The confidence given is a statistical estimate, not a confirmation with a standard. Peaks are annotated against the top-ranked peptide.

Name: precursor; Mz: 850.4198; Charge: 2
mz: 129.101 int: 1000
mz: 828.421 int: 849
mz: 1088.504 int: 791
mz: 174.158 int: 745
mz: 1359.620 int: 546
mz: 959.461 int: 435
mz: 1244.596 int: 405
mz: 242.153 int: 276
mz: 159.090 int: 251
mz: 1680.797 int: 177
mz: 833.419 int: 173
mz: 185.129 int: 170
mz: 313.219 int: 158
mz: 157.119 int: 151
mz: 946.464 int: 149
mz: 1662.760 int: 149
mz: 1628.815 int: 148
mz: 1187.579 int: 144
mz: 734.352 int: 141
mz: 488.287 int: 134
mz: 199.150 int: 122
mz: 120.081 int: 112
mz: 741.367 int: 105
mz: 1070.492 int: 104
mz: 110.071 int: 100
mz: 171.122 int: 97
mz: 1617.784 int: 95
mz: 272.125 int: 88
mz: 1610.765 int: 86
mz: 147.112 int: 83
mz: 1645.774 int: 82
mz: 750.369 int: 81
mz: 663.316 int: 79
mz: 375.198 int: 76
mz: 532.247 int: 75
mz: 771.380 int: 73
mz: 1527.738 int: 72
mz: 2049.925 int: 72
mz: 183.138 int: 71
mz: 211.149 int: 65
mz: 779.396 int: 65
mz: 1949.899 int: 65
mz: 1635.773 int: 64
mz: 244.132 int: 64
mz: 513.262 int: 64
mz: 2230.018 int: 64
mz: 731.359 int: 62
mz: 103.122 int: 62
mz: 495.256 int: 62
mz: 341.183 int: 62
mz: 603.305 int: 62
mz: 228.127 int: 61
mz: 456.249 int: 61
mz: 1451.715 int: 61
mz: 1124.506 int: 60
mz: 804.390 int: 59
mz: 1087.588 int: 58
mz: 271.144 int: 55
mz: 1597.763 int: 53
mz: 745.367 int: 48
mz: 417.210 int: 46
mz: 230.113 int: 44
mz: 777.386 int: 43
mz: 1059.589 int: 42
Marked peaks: 375.198 (y3 +AER) | 488.287 (y4 +I) | 603.305 (y5 +D) | 731.359 (y6 +Q) | 828.421 (y7 +P) | 959.461 (y8 +M) | 1088.504 (y9 +E) | 1187.579 (y10 +V) | 1244.596 (y11 +G) | 1359.620 (y12 +D) | 185.129 (b2 +LA) | 242.153 (b3 +G) | 456.249 (b5 +VD) | 513.262 (b6 +G) | 741.367 (b8 +VE) | 1070.492 (y9-H2O) | 495.256 (b6-H2O) | 272.125 (internal GVD)
Top hit: LAGVDGVEMPQDIAER
How sure: 99%
Molecular formula: C71H118N20O26S; Precursor mass error: +0.2 ppm; Matched intensity: 44%; Neutral mass: 1698.825 Da; Order taken from the database: L1-A2, A14-R16

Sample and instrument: The peptides come from proteins digested with trypsin.